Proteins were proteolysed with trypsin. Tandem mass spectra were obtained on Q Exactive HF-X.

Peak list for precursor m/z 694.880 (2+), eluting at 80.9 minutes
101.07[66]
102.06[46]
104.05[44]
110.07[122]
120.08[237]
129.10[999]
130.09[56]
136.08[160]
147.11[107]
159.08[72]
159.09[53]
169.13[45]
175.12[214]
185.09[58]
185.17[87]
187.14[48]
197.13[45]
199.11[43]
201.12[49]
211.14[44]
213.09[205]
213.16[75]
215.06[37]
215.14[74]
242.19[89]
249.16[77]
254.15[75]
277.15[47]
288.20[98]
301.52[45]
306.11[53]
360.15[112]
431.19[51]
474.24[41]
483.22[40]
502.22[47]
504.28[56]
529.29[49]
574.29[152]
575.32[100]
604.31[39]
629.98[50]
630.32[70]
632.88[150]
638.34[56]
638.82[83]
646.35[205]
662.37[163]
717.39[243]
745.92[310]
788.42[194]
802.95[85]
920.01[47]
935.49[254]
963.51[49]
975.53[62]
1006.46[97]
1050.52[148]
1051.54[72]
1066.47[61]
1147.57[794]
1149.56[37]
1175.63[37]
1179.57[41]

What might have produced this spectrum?
LKPDFAAAASELR [99%]

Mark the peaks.
1147.57 -> y11, 935.49 -> y9, 717.39 -> y7, 120.08 -> Imm-F, 175.12 -> y1, 646.35 -> y6, 788.42 -> y8, 574.29 -> y11²⁺, 1050.52 -> y10, 360.15 -> internal-PDF, 575.32 -> y5, 288.20 -> y2, 242.19 -> b2, 504.28 -> y4, 638.34 -> y12²⁺, 431.19 -> internal-PDFA, 502.22 -> internal-PDFAA, 102.06 -> Imm-E

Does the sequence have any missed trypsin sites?
None present.